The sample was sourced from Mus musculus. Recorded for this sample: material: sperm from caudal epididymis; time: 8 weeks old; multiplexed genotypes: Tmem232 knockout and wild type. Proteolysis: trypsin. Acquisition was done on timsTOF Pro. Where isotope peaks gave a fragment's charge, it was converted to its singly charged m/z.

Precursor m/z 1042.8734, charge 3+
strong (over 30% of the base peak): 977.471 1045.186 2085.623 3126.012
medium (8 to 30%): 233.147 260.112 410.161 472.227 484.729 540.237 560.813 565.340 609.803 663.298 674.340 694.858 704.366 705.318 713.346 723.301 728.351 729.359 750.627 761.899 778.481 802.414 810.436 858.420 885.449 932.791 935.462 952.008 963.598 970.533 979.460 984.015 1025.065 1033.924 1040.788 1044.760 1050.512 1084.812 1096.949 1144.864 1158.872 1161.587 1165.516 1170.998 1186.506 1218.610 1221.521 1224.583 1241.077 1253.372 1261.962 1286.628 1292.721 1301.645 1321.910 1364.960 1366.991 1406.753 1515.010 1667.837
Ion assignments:
704.366 y7
977.471 y9 +C[+57.0215]L
1161.587 y11 +LA
1218.610 y12 +G
609.803 y12^2
858.420 b8
1667.837 b16
Possible peptides: {"TLDQVSDVDNTPGLLVLQGLAC[+57.0215]LNTGAVDK": "60%"}